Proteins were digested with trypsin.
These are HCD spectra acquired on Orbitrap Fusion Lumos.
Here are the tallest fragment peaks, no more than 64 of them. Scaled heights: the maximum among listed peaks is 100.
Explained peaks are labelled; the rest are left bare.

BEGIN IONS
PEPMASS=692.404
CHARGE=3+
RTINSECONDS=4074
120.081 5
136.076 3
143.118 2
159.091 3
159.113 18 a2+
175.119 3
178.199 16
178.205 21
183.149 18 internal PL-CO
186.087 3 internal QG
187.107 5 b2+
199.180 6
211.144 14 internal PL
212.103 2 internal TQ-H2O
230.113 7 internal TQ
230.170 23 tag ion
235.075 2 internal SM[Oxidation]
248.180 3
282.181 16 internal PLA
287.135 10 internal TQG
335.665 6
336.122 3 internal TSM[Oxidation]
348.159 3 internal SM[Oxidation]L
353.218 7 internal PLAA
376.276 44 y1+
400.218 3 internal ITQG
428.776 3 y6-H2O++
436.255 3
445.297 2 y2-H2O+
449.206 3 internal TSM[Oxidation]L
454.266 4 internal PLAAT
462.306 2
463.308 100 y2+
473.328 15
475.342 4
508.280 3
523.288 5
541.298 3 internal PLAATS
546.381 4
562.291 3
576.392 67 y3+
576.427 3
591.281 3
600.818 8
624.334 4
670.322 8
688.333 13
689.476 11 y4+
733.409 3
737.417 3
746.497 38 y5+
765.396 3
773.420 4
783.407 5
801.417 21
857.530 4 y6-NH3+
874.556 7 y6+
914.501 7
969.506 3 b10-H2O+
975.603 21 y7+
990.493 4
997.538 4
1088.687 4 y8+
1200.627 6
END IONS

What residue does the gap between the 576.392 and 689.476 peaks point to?
That is a gap of 113.084, so it matches leucine or isoleucine (L/I) (residue mass 113.084).

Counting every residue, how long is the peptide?
Peptide length = 18 residues.

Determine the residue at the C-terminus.
Residue: lysine (K).

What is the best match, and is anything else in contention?
SVPLAATSM[Oxidation]LITQGLISK[TMT6plex] (prob. 0.95)

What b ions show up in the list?
b2.